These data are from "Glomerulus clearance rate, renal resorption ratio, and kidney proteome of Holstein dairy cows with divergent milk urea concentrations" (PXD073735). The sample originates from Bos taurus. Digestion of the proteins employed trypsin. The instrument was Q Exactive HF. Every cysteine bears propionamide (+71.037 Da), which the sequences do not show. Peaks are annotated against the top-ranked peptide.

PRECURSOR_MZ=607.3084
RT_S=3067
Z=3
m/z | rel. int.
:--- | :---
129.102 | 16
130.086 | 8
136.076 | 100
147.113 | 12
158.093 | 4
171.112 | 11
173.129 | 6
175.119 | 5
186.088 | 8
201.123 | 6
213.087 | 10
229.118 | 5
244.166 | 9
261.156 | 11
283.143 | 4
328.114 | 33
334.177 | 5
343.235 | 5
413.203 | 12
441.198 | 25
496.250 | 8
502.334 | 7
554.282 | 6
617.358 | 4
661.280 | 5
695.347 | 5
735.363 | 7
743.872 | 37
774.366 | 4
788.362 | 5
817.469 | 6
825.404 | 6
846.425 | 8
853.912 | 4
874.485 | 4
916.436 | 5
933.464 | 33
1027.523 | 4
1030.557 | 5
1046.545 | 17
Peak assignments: {"y1 +K": 147.113, "y2 +N": 261.156, "y4 +KL": 502.334, "y5 +D": 617.358, "y7 +ND": 846.425, "y8 +S": 933.464, "y9 +I": 1046.545, "y12++ +DDI": 695.347, "y13++ +P": 743.872, "y13+++": 496.250, "y14++ +Y": 825.404, "y15++ +G": 853.912, "b2 +IG": 171.112, "b3 +Y": 334.177, "b6 +PDD": 661.280, "b7 +I": 774.366, "y1-H2O": 129.102, "y1-NH3": 130.086, "y8-NH3": 916.436, "y13-NH3++": 735.363, "int(IS-CO)": 173.129, "int(IS)": 201.123, "int(PD)": 213.087, "int(DI)": 229.118, "int(PDD)": 328.114, "int(PDDI)": 441.198, "int(PDDII)": 554.282, "immonium Y": 136.076}
Best match: IGYPDDIISNDDKLNK
P(correct): 99%
Not ruled out: none found
Error: +1.9 ppm
Bond coverage: 12 of 15
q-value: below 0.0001
Protein: Neprilysin (MME, E1BPL8)
Position in protein: 480-495
Observed mass: 1818.903 Da
Residues the ladder does not order: N10-D11, K13-L14